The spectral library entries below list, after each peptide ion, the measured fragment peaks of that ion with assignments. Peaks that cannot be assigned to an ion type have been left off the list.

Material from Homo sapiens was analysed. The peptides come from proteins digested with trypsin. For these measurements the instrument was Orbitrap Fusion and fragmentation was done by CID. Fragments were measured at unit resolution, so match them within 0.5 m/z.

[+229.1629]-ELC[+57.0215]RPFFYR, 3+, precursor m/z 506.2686
175.04   122 y1+
359.19   172 b1+
365.34   203 y5++
394.84   999 b4++
472.18   210 b2+
485.16   130 y3+
516.98   126 b6++
580.24   379 y8++
590.60   513 b7++
632.22   189 y4+ or b3+
671.69   154 b8++
729.31   613 y5+
Posterior probability: 99%

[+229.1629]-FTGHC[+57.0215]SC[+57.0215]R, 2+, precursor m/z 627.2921
377.23   370 b1+
460.16   109 b2-H2O+
478.17   158 b2+
581.78   947 y4+
582.83   168 y4+ isotope
618.48   999 prec-H2O++
672.18   210 b4+
776.18   337 y6+
832.41   212 b5+
877.25   550 y7+
878.29   205 y7+ isotope
Posterior probability: 98%